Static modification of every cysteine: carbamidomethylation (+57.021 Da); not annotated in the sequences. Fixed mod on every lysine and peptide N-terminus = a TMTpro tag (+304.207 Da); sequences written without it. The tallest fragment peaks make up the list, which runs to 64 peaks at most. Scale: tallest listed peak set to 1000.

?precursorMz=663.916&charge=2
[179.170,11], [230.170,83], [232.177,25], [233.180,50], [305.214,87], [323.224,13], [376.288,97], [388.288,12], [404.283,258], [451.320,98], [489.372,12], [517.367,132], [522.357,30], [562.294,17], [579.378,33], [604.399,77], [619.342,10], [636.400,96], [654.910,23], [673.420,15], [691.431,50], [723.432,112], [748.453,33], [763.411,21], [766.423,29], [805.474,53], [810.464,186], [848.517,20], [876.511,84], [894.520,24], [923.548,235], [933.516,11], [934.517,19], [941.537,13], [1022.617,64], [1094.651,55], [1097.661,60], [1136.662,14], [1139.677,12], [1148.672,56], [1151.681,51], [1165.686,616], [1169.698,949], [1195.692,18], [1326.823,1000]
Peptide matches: {"VLSSGGAK": 0.99}
Elemental formula: C46[13C]14H105N11[15N]4O17 | Calculated mass: 1325.8164 Da | Intensity explained: 55% | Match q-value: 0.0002 | From protein: Agrin (Agrn, P25304) | Location: 1496-1503 | Species: Rattus norvegicus | Observed mass: 1325.817 Da | Order not fixed by the main ion series: none
Fragment annotation: 305.214 [tag ion]; 376.288 [a1+]; 404.283 [b1+]; 451.320 [y1+]; 489.372 [a2+]; 517.367 [b2+]; 522.357 [y2+]; 579.378 [y3+]; 604.399 [b3+]; 636.400 [y4+]; 654.910 [parent-H2O++]; 673.420 [b4-H2O+]; 691.431 [b4+]; 723.432 [y5+]; 748.453 [b5+]; 805.474 [b6+]; 810.464 [y6+]; 848.517 [a7+]; 876.511 [b7+]; 923.548 [y7+]; 1326.823 [parent+]

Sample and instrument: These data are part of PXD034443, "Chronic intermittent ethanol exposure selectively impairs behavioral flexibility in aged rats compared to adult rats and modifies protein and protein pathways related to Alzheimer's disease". This one is from Rattus norvegicus. Sample details: material: hippocampus; time: aged (70 weeks old at start); tmt mix: ethanol gavage and water gavage rats; fraction: 14. Protease: trypsin. The data come from Q Exactive HF.